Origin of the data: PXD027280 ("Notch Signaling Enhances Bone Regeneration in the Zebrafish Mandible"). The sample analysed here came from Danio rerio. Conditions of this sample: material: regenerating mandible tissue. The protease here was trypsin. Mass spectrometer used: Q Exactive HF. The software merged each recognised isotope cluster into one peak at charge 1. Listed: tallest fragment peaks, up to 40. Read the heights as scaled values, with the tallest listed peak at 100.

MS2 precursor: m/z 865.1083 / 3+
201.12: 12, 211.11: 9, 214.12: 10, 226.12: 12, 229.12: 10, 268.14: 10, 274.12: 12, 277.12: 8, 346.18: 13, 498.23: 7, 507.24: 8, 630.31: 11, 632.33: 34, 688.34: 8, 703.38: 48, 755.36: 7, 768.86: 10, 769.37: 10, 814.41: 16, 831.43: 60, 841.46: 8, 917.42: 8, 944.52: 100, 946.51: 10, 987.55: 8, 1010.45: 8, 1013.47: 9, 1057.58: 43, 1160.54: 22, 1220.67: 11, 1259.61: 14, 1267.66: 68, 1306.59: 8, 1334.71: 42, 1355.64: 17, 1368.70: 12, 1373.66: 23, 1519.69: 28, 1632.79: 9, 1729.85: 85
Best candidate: QRPGQGSSQSFVNYLLQANLTER, fairly confident, 90%
Modifications: none; Elemental formula: C111H177N35O37; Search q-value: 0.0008; Source protein: Cytochrome P450 20A1 isoform X1 (cyp20a1, A0AC58JQX9); Residues: 140-162; Order taken from the database: Q1-S10, N19-R23
Peak annotations: y8 944.52; y7 831.43; y6 703.38; y9 1057.58; y11 1334.71; y5 632.33; b14-NH3 1519.69; b13 1373.66; b11 1160.54; b13-H2O 1355.64; y7-NH3 814.41; b12 1259.61; y10 1220.67; b12^2 630.31; b14^2 13C 769.37; internal VN 214.12; b2-NH3 268.14; b14^2 768.86; b10 1013.47; b15-NH3 1632.79; b10^2 507.24; b10-H2O^2 498.23